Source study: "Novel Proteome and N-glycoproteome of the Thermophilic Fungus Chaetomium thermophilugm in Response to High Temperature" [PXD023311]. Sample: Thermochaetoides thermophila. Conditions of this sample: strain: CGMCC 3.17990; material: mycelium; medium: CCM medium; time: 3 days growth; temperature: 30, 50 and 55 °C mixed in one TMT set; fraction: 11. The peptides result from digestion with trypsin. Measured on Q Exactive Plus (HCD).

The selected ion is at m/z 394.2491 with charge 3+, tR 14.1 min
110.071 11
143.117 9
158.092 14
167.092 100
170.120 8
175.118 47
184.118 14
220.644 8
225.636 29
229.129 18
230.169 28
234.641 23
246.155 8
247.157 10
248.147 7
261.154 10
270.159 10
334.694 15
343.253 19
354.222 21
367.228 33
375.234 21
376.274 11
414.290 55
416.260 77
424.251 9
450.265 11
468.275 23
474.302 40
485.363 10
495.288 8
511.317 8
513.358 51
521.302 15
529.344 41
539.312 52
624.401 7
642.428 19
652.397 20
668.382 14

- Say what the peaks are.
  H immonium (110.071); y1-NH3 (158.092); y1 (175.118); b1^2 (184.118); b2-H2O^2 (225.636); y2-NH3 (229.129); tag ion (230.169); b2^2 (234.641); y2 (246.155); b3-H2O^2 (261.154); b3^2 (270.159); b1 (367.228); y4 (416.260); b2-H2O (450.265); b2 (468.275); a3 (511.317); b3-H2O (521.302); y5 (529.344); b3 (539.312); a4 (624.401); y6 (642.428); b4 (652.397)

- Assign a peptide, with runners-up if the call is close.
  {"[TMT6plex]-HTALIGIAR": "99%"}

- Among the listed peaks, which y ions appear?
  y1, y2, y4, y5 and y6.

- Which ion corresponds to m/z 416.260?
  Ion y4 is the peak at m/z 416.260: the last 4 residues (GIAR), charge 1+.